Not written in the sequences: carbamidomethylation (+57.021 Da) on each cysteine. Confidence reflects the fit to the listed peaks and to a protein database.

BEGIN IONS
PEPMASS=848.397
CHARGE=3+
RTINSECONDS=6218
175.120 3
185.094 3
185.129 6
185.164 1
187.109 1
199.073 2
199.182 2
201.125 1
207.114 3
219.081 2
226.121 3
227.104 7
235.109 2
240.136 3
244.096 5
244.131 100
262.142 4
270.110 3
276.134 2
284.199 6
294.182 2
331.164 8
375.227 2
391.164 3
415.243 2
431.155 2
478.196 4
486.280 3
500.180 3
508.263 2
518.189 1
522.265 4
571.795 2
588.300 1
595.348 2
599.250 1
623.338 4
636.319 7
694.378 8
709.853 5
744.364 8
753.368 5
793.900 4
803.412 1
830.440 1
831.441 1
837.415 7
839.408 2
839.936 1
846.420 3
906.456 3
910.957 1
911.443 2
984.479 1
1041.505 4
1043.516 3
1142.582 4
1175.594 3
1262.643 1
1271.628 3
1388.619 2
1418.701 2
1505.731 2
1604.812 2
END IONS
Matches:
1) AIVMAHAPDHVEFSVSFQDMSPQ 99%
Elemental formula: C112H167N29O35S2
Calculated monoisotopic mass: 2542.1621 Da
Cleavages seen: 17 of 22
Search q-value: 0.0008
Neutral mass: 2542.169 Da
Residues the ladder does not order: A1-I2, P8-D9, F17-D19, P22-Q23
Assignments:
y2: 244.131
y3: 331.164
b14-H2O(2+): 744.364
b7: 694.378
b12(2+): 636.319
b16-H2O(2+): 837.415
y2-NH3: 227.104
b2: 185.129
b3: 284.199
b14(2+): 753.368
int. QD: 244.096
b13(2+): 709.853
b19(2+): 1041.505
b6: 623.338
b15-H2O(2+): 793.900
b11: 1142.582
b10(2+): 522.265
int. SFQD: 478.196
b16(2+): 846.420
b12: 1271.628
int. SP: 185.094
b10: 1043.516
y2-H2O: 226.121
b5: 486.280
int. FQD: 391.164
int. FS-CO: 207.114
b9: 906.456
b13: 1418.701
b11(2+): 571.795
b15: 1604.812
int. FS: 235.109
b14: 1505.731
int. MS: 219.081
int. FQ: 276.134
b4: 415.243
int. SV: 187.109
b17-H2O(2+): 910.957

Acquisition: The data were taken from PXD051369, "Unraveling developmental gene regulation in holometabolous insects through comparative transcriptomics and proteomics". Derived from Bombyx mori. The sample: material: whole animal; time: egg, freshly laid (white); stage: egg. enzyme=trypsin. Instrument = Orbitrap Exploris 480; fragmentation = HCD.